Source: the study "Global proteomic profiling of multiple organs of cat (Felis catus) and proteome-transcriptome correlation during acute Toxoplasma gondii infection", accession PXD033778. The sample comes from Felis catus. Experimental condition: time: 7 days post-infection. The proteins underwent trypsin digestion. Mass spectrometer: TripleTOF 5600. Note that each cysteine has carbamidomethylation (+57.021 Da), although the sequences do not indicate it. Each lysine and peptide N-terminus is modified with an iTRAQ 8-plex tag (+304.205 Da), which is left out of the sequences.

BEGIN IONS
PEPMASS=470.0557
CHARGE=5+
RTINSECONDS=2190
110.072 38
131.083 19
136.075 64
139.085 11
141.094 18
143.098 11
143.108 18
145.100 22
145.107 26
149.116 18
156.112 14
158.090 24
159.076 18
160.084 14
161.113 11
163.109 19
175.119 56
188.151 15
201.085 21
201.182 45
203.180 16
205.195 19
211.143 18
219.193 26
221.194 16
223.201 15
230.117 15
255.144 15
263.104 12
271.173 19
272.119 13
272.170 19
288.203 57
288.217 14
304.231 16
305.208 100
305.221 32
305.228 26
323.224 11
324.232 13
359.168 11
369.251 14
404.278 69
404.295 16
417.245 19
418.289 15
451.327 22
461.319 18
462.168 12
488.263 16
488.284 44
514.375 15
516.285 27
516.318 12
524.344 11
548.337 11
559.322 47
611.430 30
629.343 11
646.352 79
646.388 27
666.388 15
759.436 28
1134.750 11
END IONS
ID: SGDLAARAAEQERQAAELR
Chance of being right: 55%
Other possibilities: -
Precursor neutral mass: 2345.242 Da
Marked peaks:
| m/z | ion |
|---|---|
| 158.090 | y1-NH3 |
| 175.119 | y1 |
| 288.203 | y2 |
| 417.245 | y3 |
| 488.284 | y4 |
| 559.322 | y5 |